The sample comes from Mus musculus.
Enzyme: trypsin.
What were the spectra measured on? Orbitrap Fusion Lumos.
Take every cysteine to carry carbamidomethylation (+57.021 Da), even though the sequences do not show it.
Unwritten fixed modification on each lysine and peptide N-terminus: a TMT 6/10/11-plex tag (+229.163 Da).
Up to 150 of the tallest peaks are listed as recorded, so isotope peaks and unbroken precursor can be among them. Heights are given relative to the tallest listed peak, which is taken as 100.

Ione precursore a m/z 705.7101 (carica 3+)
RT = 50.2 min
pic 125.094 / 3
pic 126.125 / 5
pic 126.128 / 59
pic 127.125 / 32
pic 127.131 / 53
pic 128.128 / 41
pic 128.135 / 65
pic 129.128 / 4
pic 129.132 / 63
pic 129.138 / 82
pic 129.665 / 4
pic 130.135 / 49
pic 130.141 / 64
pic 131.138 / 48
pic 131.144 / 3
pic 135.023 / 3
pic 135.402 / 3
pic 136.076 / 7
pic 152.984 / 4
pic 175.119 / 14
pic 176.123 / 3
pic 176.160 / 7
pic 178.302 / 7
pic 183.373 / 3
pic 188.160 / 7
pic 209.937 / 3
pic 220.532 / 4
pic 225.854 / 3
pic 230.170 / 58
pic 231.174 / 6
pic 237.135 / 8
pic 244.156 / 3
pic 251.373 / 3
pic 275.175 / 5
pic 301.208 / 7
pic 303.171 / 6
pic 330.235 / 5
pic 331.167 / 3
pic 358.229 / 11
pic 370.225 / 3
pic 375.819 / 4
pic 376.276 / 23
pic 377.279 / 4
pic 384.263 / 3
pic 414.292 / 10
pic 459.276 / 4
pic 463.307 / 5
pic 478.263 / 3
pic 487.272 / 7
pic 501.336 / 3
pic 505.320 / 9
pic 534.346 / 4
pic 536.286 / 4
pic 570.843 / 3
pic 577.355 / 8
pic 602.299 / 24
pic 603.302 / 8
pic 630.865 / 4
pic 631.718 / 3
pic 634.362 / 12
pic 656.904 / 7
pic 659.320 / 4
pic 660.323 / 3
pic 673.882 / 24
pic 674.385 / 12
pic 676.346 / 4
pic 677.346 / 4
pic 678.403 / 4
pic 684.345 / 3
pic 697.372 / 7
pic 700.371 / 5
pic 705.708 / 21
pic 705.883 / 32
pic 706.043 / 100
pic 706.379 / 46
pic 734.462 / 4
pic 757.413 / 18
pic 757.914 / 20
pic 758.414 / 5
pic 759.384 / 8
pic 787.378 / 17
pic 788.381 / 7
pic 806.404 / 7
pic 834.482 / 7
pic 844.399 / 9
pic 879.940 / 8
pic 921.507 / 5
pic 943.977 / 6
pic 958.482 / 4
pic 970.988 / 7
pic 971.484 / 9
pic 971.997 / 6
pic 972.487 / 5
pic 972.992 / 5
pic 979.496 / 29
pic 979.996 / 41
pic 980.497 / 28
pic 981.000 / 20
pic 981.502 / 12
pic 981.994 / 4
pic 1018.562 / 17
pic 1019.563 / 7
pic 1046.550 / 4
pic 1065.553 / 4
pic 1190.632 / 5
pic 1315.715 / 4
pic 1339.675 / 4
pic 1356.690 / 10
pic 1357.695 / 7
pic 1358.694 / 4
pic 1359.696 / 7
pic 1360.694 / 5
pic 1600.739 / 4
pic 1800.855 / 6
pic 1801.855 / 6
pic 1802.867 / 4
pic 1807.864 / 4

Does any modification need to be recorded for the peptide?
No reportable modification.

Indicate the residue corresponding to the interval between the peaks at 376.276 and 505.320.
They sit 129.044 apart, and that matches glutamate (E) (residue mass 129.043).

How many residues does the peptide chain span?
15 residues long.

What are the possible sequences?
{"QEDGQGPRPSSIEEK": "secure, 99%"}

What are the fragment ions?
129.138 reporter, 128.135 reporter, 130.141 reporter, 129.132 reporter, 126.128 reporter, 230.170 intact tag, 127.131 reporter, 130.135 reporter, 131.138 reporter, 128.128 reporter, 127.125 reporter, 602.299 b3, 376.276 y1, 705.708 precursor^3, 757.914 y12^2 M+1, 757.413 y12^2, 787.378 b5, 1018.562 y7, 634.362 y3, 358.229 b1, 505.320 y2, 844.399 b6, 603.302 b3 M+1, 759.384 a5, 487.272 b2, 834.482 y5, 1019.563 y7 M+1, 788.381 b5 M+1, 231.174 intact tag M+1, 921.507 y6, 758.414 y12^2 M+2, 330.235 a1, 126.125 reporter, 459.276 a2, 659.320 b4, 129.128 reporter, 377.279 y1 M+1, 660.323 b4 M+1, 244.156 y2-18^2, 131.144 reporter

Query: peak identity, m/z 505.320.
The peak at m/z 505.320 is assigned to y2, which represents the last 2 residues (EK), charge 1+.

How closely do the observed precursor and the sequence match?
The calculated m/z comes out at 705.7076, for an error of +3.5 ppm.

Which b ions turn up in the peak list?
b1, b2, b3, b4, b5 and b6.